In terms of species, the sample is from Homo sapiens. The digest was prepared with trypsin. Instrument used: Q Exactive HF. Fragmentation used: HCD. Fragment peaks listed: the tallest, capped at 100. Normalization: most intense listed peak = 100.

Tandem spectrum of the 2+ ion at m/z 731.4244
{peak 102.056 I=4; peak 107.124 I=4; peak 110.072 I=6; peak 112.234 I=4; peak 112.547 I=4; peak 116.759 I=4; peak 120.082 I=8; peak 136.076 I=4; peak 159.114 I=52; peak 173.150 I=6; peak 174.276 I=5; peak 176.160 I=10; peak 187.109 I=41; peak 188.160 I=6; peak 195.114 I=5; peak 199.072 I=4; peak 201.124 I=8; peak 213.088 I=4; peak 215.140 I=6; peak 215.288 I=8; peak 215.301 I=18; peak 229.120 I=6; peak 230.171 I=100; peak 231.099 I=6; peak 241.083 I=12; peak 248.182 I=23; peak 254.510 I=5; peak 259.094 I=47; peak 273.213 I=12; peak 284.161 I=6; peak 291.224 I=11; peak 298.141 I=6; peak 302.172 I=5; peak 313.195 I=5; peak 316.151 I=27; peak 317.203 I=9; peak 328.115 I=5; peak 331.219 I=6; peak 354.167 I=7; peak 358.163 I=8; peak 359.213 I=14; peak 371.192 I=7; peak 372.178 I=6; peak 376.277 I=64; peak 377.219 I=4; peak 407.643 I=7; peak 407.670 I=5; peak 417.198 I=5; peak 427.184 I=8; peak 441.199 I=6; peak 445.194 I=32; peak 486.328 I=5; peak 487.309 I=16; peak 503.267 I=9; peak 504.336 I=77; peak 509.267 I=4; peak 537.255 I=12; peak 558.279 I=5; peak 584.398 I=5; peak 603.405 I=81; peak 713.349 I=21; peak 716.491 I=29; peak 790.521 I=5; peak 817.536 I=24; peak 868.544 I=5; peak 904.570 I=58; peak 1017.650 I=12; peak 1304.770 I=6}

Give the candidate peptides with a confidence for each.
* SVEEISTLVQK(tmt) | 99%

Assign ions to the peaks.
102.056 → imm(E)
159.114 → a2+
187.109 → b2+
201.124 → internal IS
215.140 → internal TL
229.120 → internal VE
230.171 → whole tag
231.099 → internal EE-CO
241.083 → internal EE-H2O
259.094 → internal EE
284.161 → internal IST-H2O
298.141 → b3-H2O+
302.172 → internal IST
316.151 → b3+
354.167 → internal EEI-H2O
358.163 → internal VEE
372.178 → internal EEI
376.277 → y1+
417.198 → a4+
427.184 → b4-H2O+
445.194 → b4+
486.328 → y2-H2O+
487.309 → y2-NH3+
504.336 → y2+
558.279 → b5+
603.405 → y3+
716.491 → y4+
817.536 → y5+
904.570 → y6+
1017.650 → y7+

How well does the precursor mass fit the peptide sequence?
Calculated m/z: 731.4217; error: +3.6 ppm.

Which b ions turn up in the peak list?
b2, b3, b4 and b5.

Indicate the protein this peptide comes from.
Large ribosomal subunit protein mL43 (MRPL43, Q8N983), residues 93 to 103.